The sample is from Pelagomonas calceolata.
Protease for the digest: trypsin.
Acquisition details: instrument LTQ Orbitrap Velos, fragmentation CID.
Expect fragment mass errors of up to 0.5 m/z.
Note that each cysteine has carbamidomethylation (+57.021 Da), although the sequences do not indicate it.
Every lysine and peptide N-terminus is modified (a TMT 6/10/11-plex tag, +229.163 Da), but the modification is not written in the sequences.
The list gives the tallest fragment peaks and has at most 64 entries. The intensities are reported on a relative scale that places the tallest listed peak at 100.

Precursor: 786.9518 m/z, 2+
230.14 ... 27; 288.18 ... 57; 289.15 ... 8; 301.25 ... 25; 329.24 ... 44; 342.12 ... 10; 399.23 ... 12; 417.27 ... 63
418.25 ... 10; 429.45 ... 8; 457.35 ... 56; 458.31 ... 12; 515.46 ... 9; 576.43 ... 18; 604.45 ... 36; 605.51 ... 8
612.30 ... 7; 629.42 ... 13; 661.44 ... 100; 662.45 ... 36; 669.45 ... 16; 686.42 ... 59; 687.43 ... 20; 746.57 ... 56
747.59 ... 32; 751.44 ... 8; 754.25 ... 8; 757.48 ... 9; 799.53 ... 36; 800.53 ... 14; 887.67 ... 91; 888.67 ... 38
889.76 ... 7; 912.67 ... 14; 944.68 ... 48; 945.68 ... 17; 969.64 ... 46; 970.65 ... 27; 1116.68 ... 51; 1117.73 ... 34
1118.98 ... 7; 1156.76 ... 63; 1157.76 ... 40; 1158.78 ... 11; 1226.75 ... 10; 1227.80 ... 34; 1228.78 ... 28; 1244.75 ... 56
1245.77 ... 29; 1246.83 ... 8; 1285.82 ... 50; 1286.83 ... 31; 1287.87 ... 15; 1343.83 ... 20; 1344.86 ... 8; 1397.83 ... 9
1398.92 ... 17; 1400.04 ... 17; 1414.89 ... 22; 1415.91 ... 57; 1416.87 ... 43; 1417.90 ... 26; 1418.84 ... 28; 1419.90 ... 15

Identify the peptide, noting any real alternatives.
VQFGILGPDEIR - very strong, 99%

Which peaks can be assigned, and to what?
- 288.18: y2
- 301.25: a1
- 329.24: b1
- 399.23: y3-H2O
- 417.27: y3
- 418.25: y3+i
- 429.45: a2
- 457.35: b2
- 458.31: b2+i
- 576.43: a3
- 604.45: b3
- 605.51: b3+i
- 612.30: y5-NH3
- 629.42: y5
- 661.44: b4
- 662.45: b4+i
- 669.45: y6-NH3
- 686.42: y6
- 687.43: y6+i
- 746.57: a5
- 757.48: b5-NH3
- 799.53: y7
- 800.53: y7+i
- 887.67: b6
- 888.67: b6+i
- 912.67: y8
- 944.68: b7
- 945.68: b7+i
- 969.64: y9
- 970.65: y9+i
- 1116.68: y10
- 1117.73: y10+i
- 1156.76: b9
- 1157.76: b9+i
- 1226.75: y11-H2O
- 1244.75: y11
- 1245.77: y11+i
- 1285.82: b10
- 1286.83: b10+i
- 1398.92: b11
- 1400.04: b11+i

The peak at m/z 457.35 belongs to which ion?
m/z 457.35 is b2: the first 2 residues (VQ), charge 1+.

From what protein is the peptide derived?
DNA-directed RNA polymerase subunit (PECAL_4P12840, A0A8J2SW67), residues 13 to 24.

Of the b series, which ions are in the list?
b1, b2, b3, b4, b6, b7, b9, b10 and b11.

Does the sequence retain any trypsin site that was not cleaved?
Count: 0.